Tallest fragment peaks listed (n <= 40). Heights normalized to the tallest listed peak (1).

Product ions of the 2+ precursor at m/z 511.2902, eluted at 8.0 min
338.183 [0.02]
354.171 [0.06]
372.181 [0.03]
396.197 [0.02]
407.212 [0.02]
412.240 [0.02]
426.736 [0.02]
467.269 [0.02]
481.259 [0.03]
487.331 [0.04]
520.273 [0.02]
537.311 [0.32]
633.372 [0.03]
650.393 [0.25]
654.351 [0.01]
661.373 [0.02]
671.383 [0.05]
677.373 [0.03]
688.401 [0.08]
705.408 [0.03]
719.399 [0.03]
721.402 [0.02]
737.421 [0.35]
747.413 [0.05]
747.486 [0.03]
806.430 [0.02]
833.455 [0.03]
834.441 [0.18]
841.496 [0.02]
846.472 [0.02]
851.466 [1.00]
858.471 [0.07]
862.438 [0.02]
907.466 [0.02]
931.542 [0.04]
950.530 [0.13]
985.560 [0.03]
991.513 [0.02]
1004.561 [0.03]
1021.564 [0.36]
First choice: AVNSIAKRY, probability 99%
Modified residues: none | Chemical formula: C45H76N14O13 | Error: -5.7 ppm | Matched intensity: 79% | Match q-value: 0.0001 | Protein match: Sorcin (SRI, P30626) | Order not fixed by the main ion series: A6-K7, R8-Y9
Peak labels:
851.466 → y7
1021.564 → precursor
737.421 → y6
537.311 → y4
650.393 → y5
834.441 → y7-NH3
950.530 → y8
354.171 → b4-H2O
719.399 → y6-H2O
833.455 → y7-H2O
372.181 → b4
633.372 → y5-NH3
467.269 → b5-H2O
338.183 → y2
520.273 → y4-NH3
412.240 → b8-NH3++

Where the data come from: The sample was sourced from Homo sapiens. The sample: material: pleural effusion cells; clinical group: epithelioid malignant pleural mesothelioma; extract: HLA class I peptides (W6/32 immunoprecipitation). These are peptides measured without any protease digest. Instrument | Bruker Daltonics timsTOF series.